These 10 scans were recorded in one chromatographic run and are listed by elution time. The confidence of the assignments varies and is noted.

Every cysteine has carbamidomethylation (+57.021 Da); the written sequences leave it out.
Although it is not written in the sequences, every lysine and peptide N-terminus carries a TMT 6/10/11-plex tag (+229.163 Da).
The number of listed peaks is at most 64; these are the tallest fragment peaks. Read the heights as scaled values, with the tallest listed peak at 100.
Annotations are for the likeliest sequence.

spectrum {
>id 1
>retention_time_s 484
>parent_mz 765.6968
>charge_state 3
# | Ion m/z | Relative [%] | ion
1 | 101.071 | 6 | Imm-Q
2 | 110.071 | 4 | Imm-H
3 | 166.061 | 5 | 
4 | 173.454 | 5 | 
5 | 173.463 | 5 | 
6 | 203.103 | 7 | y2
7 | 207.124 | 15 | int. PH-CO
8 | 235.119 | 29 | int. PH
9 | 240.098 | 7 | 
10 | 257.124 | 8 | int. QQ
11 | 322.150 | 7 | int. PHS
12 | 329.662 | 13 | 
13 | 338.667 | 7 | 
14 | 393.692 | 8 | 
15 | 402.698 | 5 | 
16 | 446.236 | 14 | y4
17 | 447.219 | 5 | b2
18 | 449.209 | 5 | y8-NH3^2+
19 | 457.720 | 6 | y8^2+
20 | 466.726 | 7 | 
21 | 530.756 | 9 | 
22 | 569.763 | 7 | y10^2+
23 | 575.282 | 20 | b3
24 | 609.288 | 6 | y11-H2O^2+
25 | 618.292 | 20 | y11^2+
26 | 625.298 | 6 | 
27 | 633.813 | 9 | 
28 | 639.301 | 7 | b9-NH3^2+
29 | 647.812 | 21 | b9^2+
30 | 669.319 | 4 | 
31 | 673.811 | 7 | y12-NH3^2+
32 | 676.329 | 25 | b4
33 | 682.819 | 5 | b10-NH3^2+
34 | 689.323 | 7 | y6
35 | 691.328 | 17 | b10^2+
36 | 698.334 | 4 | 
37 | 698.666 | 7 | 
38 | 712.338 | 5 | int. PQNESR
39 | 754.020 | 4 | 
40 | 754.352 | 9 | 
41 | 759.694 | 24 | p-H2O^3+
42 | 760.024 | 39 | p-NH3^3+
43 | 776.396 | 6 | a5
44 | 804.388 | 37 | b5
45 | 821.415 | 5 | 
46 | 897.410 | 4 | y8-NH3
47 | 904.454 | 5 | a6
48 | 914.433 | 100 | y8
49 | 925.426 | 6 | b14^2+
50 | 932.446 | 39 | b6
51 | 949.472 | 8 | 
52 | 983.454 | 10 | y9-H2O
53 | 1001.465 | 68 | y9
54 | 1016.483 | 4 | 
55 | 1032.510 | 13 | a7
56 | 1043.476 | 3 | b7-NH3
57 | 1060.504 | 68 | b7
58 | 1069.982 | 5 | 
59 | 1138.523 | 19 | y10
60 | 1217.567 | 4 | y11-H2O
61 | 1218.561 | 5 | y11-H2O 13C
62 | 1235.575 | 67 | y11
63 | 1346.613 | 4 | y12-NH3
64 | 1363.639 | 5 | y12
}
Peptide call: GCQTQQQPHSPQNESRPS
Chance of being right: 0.99
Could also be: none found
Modifications: only the fixed ones
Calculated mass: 2294.0661 Da
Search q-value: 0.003
Taxon: Homo sapiens

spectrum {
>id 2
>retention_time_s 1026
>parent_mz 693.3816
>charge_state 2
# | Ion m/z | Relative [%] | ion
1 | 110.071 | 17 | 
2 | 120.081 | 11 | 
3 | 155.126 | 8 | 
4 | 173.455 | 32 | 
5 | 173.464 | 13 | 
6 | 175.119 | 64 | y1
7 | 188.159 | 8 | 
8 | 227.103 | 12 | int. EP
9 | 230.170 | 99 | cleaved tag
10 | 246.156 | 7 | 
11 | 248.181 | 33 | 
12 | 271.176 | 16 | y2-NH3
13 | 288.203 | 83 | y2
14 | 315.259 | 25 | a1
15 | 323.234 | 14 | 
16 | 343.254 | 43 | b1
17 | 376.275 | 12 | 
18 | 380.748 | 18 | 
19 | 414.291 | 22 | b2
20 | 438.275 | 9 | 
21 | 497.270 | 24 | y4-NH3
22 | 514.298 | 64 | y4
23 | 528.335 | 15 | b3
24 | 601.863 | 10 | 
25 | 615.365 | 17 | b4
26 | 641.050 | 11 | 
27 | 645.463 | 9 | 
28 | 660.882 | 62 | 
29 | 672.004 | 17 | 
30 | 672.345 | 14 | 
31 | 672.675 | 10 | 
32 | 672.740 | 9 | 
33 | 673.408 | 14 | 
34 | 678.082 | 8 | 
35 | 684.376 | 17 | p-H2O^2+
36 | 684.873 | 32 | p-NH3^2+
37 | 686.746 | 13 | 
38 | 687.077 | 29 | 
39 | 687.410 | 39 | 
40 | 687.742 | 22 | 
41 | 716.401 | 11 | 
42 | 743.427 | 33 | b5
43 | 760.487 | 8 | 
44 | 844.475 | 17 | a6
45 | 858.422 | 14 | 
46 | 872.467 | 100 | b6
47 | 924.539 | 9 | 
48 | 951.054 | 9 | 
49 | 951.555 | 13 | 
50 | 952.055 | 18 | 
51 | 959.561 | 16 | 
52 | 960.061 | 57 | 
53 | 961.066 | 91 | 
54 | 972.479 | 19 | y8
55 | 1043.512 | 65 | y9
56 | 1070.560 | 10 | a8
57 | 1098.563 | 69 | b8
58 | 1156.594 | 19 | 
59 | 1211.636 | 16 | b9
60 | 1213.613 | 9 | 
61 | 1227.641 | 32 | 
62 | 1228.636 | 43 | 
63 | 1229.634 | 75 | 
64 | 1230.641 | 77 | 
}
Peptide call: IANSQEPEIR
Chance of being right: 0.99
Could also be: none found
Modifications: only the fixed ones
Calculated mass: 1384.7513 Da
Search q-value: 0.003
Taxon: Homo sapiens

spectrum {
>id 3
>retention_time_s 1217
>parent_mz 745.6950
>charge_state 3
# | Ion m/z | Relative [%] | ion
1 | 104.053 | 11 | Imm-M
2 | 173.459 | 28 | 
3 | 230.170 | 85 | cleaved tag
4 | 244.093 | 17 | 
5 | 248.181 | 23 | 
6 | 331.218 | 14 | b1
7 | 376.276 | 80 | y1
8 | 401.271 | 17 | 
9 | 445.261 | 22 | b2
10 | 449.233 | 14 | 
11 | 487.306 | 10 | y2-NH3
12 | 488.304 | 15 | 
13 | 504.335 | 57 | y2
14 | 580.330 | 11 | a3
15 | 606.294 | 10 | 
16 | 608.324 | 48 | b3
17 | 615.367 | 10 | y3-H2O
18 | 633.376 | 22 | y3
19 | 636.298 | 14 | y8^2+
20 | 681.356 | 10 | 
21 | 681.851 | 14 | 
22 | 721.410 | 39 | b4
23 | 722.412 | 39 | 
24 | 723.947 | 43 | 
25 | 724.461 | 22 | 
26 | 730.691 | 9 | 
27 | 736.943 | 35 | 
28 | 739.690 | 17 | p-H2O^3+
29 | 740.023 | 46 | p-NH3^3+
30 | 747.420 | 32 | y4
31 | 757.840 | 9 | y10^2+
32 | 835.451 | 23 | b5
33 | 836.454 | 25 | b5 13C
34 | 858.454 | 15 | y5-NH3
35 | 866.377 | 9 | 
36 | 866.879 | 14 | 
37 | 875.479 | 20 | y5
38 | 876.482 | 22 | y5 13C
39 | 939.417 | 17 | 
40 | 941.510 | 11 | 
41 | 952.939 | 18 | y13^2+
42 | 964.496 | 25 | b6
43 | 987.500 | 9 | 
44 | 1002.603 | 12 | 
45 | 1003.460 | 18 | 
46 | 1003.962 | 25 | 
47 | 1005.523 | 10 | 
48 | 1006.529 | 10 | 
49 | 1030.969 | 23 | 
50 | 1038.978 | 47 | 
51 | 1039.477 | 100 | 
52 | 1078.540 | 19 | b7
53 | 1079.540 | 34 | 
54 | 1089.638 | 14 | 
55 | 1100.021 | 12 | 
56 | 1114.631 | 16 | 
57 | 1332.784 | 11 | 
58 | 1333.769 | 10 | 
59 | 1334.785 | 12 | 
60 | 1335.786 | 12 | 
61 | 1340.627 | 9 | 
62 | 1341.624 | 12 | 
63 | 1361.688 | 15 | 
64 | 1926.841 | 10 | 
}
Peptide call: TNYINENMEQNEQK, carrying a sodium ion in place of a proton (+21.982 Da) at an undetermined site
Chance of being right: 0.90
Could also be: none found
Taxon: Homo sapiens

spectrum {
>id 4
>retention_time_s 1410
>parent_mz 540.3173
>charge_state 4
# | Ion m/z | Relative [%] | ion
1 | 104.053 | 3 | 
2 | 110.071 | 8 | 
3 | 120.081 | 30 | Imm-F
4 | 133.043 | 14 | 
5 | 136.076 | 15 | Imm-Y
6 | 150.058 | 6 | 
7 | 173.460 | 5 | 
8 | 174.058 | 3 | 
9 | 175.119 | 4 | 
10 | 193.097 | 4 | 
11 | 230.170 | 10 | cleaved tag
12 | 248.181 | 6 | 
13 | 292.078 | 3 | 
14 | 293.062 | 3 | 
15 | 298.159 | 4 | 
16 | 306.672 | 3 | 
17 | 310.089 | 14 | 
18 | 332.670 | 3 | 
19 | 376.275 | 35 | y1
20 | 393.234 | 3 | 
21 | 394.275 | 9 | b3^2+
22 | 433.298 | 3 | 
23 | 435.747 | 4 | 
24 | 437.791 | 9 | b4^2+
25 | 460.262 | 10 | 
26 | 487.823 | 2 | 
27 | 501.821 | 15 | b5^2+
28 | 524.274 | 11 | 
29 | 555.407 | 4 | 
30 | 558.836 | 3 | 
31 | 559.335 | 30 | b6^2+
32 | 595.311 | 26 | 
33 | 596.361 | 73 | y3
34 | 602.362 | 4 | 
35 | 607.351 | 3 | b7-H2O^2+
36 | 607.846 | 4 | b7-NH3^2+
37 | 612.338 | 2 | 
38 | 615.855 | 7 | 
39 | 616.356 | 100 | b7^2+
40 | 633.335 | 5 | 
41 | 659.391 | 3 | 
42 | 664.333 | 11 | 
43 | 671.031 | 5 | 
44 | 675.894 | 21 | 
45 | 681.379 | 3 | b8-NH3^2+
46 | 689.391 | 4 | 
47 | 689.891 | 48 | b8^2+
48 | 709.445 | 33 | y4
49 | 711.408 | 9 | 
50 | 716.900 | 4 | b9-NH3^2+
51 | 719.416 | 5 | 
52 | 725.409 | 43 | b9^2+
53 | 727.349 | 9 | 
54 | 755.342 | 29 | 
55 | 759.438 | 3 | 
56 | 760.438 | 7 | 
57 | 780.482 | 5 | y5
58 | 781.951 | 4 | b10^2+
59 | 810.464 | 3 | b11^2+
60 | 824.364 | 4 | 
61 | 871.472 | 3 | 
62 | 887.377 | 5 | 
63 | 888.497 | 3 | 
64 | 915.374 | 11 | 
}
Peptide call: SKLSQN(+0.98)NFALGYK
Chance of being right: 0.80
Could also be: SKLSQNN(+0.98)FALGYK (prob. 0.15)
Taxon: Homo sapiens

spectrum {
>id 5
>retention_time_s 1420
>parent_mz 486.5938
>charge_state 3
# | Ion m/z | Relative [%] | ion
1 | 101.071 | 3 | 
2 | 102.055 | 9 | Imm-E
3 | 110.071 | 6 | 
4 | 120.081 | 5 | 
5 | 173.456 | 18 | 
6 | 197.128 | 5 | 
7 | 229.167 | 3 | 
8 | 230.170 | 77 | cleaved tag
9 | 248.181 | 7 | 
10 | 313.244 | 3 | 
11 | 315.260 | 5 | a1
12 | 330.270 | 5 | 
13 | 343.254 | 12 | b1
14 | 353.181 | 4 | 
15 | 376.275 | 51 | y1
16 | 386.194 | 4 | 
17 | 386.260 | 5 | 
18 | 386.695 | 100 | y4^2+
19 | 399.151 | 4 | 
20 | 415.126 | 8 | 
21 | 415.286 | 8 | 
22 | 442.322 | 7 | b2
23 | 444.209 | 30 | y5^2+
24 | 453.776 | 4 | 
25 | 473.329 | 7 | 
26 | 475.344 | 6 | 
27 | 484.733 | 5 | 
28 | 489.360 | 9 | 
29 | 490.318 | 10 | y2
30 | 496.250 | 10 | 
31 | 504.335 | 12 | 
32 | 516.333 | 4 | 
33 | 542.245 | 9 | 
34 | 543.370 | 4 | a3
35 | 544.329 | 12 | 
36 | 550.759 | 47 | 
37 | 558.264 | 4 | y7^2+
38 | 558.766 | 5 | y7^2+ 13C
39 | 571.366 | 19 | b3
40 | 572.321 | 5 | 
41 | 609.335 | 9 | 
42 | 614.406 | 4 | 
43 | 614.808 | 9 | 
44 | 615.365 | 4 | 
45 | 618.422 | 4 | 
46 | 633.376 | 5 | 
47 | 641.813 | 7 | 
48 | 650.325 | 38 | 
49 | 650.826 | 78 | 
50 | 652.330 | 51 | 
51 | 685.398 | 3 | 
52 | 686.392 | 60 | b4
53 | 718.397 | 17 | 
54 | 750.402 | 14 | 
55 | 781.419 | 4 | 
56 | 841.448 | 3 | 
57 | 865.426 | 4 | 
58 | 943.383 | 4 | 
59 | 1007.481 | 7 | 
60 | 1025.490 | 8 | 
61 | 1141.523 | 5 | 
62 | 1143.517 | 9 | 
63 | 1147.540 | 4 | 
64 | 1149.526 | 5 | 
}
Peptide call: LVEDMENK, carrying a sodium ion in place of a proton (+21.982 Da) at an undetermined site
Chance of being right: 0.90
Could also be: none found
Taxon: Homo sapiens

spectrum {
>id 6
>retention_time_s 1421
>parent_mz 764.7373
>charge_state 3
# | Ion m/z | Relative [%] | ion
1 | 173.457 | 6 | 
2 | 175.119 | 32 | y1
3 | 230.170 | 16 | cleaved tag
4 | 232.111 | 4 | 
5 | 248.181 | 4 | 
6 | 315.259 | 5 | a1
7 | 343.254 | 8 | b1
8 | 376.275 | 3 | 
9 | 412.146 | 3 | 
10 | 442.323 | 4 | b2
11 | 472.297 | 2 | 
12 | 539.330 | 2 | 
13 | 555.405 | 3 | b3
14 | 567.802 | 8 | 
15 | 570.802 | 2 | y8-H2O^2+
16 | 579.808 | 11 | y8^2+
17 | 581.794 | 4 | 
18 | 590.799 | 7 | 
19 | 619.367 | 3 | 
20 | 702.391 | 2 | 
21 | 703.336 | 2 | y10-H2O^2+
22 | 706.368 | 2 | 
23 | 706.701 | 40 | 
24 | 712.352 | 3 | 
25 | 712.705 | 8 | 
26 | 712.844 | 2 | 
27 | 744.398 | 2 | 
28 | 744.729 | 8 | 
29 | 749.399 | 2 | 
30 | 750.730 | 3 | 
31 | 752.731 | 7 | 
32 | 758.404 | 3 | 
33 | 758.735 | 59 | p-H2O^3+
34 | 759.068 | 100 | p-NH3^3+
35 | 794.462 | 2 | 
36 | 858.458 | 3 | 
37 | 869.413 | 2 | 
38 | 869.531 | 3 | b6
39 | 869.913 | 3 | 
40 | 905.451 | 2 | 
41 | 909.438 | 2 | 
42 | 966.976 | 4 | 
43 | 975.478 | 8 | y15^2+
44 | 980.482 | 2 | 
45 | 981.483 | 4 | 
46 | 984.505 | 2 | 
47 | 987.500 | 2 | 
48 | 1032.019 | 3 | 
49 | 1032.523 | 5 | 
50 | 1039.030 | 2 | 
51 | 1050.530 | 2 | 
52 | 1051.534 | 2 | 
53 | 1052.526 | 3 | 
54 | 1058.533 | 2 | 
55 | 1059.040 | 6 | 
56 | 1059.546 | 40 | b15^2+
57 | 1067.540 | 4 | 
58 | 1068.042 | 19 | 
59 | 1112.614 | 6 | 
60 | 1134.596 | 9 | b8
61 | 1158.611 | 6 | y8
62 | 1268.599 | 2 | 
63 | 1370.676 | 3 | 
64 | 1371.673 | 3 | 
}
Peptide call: IVLGQEQDSYGGKFDR plus a sodium ion in place of a proton (+21.982 Da), site not determined
Chance of being right: 0.40
Could also be: anything else (prob. 0.60)

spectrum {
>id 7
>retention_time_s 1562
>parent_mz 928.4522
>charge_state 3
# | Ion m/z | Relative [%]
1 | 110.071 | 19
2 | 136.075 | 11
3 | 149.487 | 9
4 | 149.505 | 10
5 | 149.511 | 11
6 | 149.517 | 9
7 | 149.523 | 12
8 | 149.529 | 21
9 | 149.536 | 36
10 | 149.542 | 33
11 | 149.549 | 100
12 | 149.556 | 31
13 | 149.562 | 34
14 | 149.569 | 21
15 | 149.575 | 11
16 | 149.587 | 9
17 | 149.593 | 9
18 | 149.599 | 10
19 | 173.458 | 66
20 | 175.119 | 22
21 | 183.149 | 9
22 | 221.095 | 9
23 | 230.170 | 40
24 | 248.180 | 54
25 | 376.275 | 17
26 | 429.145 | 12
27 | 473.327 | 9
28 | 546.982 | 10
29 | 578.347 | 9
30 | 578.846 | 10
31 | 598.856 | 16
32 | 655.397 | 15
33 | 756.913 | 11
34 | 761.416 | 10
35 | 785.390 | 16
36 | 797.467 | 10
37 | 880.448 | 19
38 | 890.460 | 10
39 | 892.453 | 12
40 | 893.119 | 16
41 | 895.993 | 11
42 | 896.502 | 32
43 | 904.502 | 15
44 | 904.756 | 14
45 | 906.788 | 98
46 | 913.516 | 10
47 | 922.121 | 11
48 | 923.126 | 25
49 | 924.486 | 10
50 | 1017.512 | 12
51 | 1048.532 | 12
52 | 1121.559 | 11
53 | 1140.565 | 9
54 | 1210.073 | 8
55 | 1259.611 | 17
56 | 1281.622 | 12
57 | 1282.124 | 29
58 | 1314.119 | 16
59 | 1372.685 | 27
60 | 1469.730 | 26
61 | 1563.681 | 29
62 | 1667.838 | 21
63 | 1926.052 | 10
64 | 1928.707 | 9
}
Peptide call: not identified

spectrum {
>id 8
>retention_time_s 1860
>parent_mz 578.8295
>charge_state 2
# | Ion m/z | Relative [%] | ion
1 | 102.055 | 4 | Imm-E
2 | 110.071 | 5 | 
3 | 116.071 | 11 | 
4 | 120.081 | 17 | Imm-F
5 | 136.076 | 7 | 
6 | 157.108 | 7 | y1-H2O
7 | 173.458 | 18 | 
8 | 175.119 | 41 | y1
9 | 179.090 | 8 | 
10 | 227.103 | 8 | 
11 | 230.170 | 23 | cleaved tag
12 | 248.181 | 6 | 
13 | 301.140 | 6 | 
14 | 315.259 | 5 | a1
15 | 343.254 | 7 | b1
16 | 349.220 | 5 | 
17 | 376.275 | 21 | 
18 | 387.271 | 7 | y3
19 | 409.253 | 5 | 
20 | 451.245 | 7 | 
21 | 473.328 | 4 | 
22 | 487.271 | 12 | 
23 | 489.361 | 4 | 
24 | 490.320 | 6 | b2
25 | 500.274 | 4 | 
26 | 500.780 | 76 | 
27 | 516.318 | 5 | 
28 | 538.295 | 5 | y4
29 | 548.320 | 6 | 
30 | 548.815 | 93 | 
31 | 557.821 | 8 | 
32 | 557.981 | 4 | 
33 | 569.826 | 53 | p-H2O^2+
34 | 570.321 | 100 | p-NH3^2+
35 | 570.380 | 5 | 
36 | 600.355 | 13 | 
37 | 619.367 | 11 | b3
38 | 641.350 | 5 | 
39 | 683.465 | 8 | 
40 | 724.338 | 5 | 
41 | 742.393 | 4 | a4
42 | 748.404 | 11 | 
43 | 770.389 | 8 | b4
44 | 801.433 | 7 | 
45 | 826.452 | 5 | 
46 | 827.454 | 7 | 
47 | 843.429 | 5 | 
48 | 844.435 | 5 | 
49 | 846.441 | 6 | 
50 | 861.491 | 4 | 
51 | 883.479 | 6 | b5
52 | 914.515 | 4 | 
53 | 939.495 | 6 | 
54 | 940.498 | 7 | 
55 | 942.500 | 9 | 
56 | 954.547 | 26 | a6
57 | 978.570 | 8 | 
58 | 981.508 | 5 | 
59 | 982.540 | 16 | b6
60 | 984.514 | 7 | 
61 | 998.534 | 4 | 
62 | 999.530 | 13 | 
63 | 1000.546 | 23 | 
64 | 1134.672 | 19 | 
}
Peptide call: LFEELVR and a sodium ion in place of a proton (+21.982 Da), position not fixed by the fragments
Chance of being right: 0.90
Could also be: none found
Taxon: Homo sapiens

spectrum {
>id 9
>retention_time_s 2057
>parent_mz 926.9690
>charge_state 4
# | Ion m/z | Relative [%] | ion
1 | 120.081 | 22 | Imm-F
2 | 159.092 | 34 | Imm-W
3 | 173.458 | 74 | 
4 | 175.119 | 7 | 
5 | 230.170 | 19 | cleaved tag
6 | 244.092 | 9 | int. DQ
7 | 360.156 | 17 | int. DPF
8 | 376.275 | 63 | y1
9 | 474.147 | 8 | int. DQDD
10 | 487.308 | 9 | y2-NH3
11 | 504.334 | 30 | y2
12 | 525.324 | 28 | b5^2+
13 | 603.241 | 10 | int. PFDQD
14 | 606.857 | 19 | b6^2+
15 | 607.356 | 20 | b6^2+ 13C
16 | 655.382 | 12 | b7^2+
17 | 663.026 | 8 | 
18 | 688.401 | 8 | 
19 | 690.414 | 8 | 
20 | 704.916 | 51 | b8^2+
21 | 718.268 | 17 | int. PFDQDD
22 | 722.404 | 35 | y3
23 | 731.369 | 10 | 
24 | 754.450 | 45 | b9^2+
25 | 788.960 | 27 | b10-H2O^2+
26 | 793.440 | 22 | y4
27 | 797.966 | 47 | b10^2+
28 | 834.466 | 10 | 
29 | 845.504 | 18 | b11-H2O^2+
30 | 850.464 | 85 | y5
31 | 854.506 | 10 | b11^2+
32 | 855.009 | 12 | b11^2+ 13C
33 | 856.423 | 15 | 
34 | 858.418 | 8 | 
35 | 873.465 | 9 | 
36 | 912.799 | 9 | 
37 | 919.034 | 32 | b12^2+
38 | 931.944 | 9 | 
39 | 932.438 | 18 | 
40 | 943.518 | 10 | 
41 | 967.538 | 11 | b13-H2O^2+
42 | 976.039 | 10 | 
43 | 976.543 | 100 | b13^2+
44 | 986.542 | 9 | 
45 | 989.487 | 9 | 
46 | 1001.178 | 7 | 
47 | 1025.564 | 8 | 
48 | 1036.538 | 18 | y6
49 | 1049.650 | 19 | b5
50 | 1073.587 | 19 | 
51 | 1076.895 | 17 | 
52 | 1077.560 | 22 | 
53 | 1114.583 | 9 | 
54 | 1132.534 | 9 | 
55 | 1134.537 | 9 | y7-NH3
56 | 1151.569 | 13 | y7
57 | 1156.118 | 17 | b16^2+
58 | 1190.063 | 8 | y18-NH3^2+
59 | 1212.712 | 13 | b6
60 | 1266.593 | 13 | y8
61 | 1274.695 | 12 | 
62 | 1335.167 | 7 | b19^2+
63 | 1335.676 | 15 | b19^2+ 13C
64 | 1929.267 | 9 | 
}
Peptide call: SFIKDYPVVSIEDPFDQDDWGAW(+31.99)QK
Chance of being right: 0.90
Could also be: none found
Modifications: dioxidation on W23
Calculated mass: 3703.8655 Da
Taxon: Homo sapiens

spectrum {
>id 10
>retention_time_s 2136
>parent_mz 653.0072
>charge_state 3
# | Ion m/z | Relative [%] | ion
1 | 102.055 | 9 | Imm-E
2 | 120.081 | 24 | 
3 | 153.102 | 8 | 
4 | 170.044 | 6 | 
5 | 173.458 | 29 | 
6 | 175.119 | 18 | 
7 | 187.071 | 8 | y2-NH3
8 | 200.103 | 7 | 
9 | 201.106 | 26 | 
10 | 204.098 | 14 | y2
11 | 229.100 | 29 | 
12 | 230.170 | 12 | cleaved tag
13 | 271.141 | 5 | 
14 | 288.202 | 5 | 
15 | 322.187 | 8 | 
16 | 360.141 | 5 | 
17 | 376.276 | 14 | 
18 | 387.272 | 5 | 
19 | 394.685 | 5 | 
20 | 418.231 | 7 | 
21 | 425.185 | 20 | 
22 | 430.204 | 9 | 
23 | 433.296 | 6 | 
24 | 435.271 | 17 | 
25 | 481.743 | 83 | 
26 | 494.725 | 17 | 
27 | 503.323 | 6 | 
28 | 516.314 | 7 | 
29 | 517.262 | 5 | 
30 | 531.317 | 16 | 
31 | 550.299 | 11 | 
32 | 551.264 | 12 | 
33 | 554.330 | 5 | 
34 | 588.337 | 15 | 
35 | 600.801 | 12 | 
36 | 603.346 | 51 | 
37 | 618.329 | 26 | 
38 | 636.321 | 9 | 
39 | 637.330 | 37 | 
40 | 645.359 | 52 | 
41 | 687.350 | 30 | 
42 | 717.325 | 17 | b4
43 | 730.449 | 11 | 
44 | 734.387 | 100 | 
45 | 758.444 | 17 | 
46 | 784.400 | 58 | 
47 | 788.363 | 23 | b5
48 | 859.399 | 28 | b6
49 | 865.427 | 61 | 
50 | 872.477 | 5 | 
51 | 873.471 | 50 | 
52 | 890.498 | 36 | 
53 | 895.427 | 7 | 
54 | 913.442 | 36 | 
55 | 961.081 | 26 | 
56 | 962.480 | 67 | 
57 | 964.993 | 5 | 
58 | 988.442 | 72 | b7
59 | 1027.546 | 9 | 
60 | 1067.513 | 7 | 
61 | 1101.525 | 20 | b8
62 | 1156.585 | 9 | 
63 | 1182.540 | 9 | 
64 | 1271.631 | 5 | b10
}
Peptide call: NEEDAAELVALAQAVNA
Chance of being right: 0.90
Could also be: none found
Modifications: only the fixed ones
Calculated mass: 1956.0003 Da
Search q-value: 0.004
Taxon: Homo sapiens

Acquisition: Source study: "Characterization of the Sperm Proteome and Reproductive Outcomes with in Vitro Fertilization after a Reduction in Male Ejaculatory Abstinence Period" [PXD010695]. The sample was obtained from Homo sapiens. Sample details: material: sperm from semen; clinical group: normal. Proteins were digested with trypsin. Instrument used: Orbitrap Fusion. Fragmentation used: HCD.